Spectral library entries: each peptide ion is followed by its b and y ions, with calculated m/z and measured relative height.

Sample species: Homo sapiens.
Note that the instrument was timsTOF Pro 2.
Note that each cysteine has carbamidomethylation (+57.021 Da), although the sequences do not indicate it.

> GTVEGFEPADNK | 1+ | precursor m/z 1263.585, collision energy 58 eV
	261.156(67) [y2]
	376.183(71) [y3]
	447.220(54) [y4]
	544.273(69) [y5]
	591.277(45) [b6]
	673.315(25) [y6]
	720.320(100) [b7]
	820.384(25) [y7]
	877.405(30) [y8]
	888.410(61) [b9]
	1003.437(25) [b10]
	1117.480(62) [b11]

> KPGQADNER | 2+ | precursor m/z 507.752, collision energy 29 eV
	418.204(78) [y3]
	533.231(86) [y4]
	597.299(45) [b6]
	604.269(16) [y5]
	732.327(38) [y6]
	789.349(100) [y7]
	840.385(16) [b8]
	886.401(45) [y8]

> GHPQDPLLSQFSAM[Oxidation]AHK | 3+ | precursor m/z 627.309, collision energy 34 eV
	284.172(24) [y2]
	292.140(55) [b3]
	355.209(12) [y3]
	420.199(64) [b4]
	502.244(27) [y4]
	511.740(47) [y9^2+]
	535.226(26) [b5]
	573.281(12) [y5]
	632.279(34) [b6]
	660.313(63) [y6]
	673.350(35) [y12^2+]
	745.363(100) [b7]
	807.382(55) [y7]
	935.440(33) [y8]
	945.479(51) [b9]
	1135.556(42) [y10]
	1345.693(21) [y12]

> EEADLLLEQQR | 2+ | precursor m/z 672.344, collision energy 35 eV
	259.092(100) [b2]
	303.178(7) [y2]
	330.130(27) [b3]
	431.236(69) [y3]
	445.157(45) [b4]
	558.241(18) [b5]
	560.279(59) [y4]
	671.325(49) [b6]
	673.363(48) [y5]
	784.409(7) [b7]
	786.447(39) [y6]
	899.531(33) [y7]
	1014.558(7) [y8]
	1085.595(16) [y9]

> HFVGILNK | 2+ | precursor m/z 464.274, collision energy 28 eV
	261.156(17) [y2]
	285.135(58) [b2]
	374.240(21) [y3]
	384.203(42) [b3]
	441.224(64) [b4]
	487.324(22) [y4]
	544.345(50) [y5]
	554.309(100) [b5]
	643.414(39) [y6]
	667.393(26) [b6]
	781.436(4) [b7]
	790.482(21) [y7]

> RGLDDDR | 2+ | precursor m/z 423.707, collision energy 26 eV
	290.146(86) [y2]
	327.214(22) [b3]
	405.173(34) [y3]
	442.241(35) [b4]
	520.200(19) [y4]
	557.268(100) [b5]
	633.284(15) [y5]
	672.295(27) [b6]
	690.305(42) [y6]

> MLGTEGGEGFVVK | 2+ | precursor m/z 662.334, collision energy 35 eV
	245.132(30) [b2]
	302.153(39) [b3]
	345.250(22) [y3]
	403.201(28) [b4]
	492.318(25) [y4]
	532.244(16) [b5]
	549.340(65) [y5]
	646.286(14) [b7]
	678.382(21) [y6]
	735.404(6) [y7]
	775.329(13) [b8]
	792.425(100) [y8]
	832.351(18) [b9]
	921.468(44) [y9]
	1022.515(38) [y10]
	1079.537(62) [y11]
	1192.621(14) [y12]

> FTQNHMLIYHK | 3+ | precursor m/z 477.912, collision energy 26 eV
	224.121(36) [y3^2+]
	249.123(42) [b2]
	284.172(50) [y2]
	314.646(51) [b5^2+]
	380.166(55) [b6^2+]
	447.235(42) [y3]
	471.255(100) [y7^2+]
	493.250(42) [b8^2+]
	528.276(57) [y8^2+]
	560.319(43) [y4]
	574.781(12) [b9^2+]
	592.306(55) [y9^2+]
	628.284(24) [b5]
	642.830(99) [y10^2+]
	643.311(41) [b10^2+]
	673.403(25) [y5]
	759.324(9) [b6]
	804.444(36) [y6]
	872.408(24) [b7]
	941.503(10) [y7]
	1055.546(22) [y8]
	1148.556(12) [b9]

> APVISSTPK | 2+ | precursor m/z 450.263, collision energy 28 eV
	244.166(44) [y2]
	345.213(43) [y3]
	432.245(11) [y4]
	519.277(100) [y5]
	632.361(59) [y6]
	731.430(68) [y7]
	828.483(9) [y8]

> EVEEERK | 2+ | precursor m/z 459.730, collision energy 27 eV
	229.118(14) [b2]
	303.214(40) [y2]
	432.257(27) [y3]
	487.203(31) [b4]
	561.299(38) [y4]
	690.342(100) [y5]
	772.347(8) [b6]
	789.410(29) [y6]

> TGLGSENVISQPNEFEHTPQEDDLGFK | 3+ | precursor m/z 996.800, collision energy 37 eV
	272.160(90) [b3]
	329.182(91) [b4]
	351.203(43) [y3]
	416.214(84) [b5]
	464.287(81) [y4]
	545.257(79) [b6]
	643.804(100) [y11^2+]
	659.299(43) [b7]
	694.341(74) [y6]
	758.368(66) [b8]
	871.452(38) [b9]
	951.929(84) [y16^2+]
	958.484(40) [b10]
	1015.958(21) [y17^2+]
	1048.495(69) [y9]
	1059.474(43) [y18^2+]
	1086.543(22) [b11]
	1116.016(52) [y19^2+]
	1149.542(19) [y10]
	1165.550(88) [y20^2+]
	1205.543(78) [b22^2+]
	1222.572(19) [y21^2+]
	1287.093(60) [y22^2+]
	1359.120(19) [y24^2+]

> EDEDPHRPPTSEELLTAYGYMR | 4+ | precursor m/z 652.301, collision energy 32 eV
	306.159(13) [y2]
	345.157(22) [y5^2+]
	431.200(8) [y7^2+]
	440.183(15) [b7^2+]
	469.223(13) [y3]
	489.146(9) [b4]
	526.244(100) [y4]
	537.236(26) [b9^2+]
	631.276(9) [b11^2+]
	673.326(4) [y11^2+]
	689.308(70) [y5]
	695.797(33) [b12^2+]
	723.258(15) [b6]
	760.318(70) [b13^2+]
	760.345(41) [y6]
	815.893(22) [y14^2+]
	816.860(45) [b14^2+]
	861.392(34) [y7]
	873.402(31) [b15^2+]
	879.359(10) [b7]
	974.476(9) [y8]
	976.412(16) [b8]

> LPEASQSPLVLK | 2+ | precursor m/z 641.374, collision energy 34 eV
	211.144(51) [b2]
	260.197(69) [y2]
	340.187(64) [b3]
	359.265(13) [y3]
	411.224(47) [b4]
	498.256(100) [b5]
	569.402(96) [y5]
	626.314(23) [b6]
	656.434(46) [y6]
	713.346(89) [b7]
	784.493(31) [y7]
	810.399(12) [b8]
	871.525(12) [y8]
	923.483(62) [b9]
	942.562(48) [y9]
	1022.552(23) [b10]
	1071.604(47) [y10]
	1168.657(28) [y11]

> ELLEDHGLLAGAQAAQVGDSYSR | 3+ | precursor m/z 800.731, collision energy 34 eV
	454.230(98) [b8^2+]
	485.261(36) [b4]
	574.801(100) [b11^2+]
	600.288(72) [b5]
	610.320(70) [b12^2+]
	627.273(57) [y5]
	674.349(90) [b13^2+]
	684.295(81) [y6]
	709.867(78) [b14^2+]
	737.346(34) [b6]
	745.386(60) [b15^2+]
	783.363(33) [y7]
	794.368(16) [b7]
	832.424(36) [y17^2+]
	858.949(46) [b17^2+]
	911.422(30) [y8]
	982.459(34) [y9]
	1020.536(34) [b9]
	1053.496(15) [y10]
	1091.573(16) [b10]